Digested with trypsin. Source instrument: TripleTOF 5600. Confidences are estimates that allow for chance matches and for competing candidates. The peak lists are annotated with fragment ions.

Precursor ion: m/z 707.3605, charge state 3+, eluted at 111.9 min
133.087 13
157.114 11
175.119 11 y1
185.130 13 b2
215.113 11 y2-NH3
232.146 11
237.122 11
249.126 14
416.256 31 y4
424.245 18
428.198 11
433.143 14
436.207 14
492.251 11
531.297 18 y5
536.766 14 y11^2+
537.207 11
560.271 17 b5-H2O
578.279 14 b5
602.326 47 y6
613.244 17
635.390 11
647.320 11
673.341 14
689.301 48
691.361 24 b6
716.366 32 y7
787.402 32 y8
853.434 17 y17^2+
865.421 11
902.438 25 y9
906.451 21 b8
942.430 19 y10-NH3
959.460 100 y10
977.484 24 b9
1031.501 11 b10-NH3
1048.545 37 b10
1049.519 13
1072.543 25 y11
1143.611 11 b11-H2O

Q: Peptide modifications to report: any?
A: Negative.

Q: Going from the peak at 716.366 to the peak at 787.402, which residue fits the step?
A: The separation is 71.036, consistent with alanine (A) at residue mass 71.037.

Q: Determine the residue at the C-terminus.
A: R (arginine).

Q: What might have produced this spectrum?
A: LAETYLSQAALGDANADAIGR
ID confidence: high

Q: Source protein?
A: Ribulose bisphosphate carboxylase/oxygenase activase, chloroplastic (RCA, P10896), residues 412 to 432 (other genes whose proteins hold it: 1).

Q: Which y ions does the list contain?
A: y1, y4, y5, y6, y7, y8, y9, y10, y11 and y17.

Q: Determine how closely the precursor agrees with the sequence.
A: The m/z calculates to 707.3588, so the error is +2.4 ppm.